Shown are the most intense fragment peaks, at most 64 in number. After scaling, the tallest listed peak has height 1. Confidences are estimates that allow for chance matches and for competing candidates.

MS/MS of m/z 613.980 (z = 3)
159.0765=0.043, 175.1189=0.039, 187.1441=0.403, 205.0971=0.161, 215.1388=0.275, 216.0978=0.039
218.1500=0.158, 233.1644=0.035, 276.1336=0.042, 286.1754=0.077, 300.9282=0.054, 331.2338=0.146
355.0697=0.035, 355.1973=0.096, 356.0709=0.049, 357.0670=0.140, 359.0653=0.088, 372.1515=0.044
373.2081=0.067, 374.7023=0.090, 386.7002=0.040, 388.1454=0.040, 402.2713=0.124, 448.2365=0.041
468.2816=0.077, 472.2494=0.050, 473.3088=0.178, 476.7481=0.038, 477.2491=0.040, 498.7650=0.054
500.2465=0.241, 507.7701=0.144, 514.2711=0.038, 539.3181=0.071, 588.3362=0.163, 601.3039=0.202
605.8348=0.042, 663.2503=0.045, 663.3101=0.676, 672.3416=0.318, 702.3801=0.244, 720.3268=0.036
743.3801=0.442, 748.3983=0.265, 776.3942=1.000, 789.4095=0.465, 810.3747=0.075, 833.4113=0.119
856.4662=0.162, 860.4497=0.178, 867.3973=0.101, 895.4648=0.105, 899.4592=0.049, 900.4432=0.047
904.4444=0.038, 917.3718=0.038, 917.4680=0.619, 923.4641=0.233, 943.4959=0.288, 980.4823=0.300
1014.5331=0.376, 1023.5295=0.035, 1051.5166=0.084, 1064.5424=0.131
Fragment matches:
- 218.1500: y2
- 331.2338: y3
- 402.2713: y4
- 473.3088: y5
- 588.3362: y6
- 702.3801: y7
- 789.4095: y8
- 860.4497: y9
- 917.4680: y10
- 1064.5424: y11
- 500.2465: b4
- 663.3101: b5
- 776.3942: b6
- 923.4641: b7
- 980.4823: b8
- 1051.5166: b9
- 386.7002: y8-17^2
- 899.4592: y10-18
- 900.4432: y10-17
- 472.2494: a4
- 748.3983: a6
- 895.4648: a7
- 1023.5295: a9
- 159.0765: internal-AS
- 205.0971: internal-FG
- 216.0978: internal-GAS
- 276.1336: internal-FGA
- 372.1515: internal-NDAA
- 388.1454: internal-ASND
Peptide call: LRDDYLFGASNDAALAK
Probability: 0.99
Modified residues: none
Intensity explained: 58%
Backbone bonds with an ion: 12 of 16
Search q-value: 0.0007
Order not fixed by the main ion series: L1-D4, A16-K17

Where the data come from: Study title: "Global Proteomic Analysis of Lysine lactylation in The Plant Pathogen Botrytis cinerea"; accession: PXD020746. Proteome-wide survey of lysine lactylation in the necrotrophic plant pathogen Botrytis cinerea. Mycelial proteins from a pooled set of cultures were digested, lactylated peptides were enriched with a pan anti-lactyllysine antibody and identified by LC-MS/MS; there is no comparison between conditions. The protein sample was treated with trypsin for digestion. Fragmentation by HCD; spectra measured on Q Exactive HF.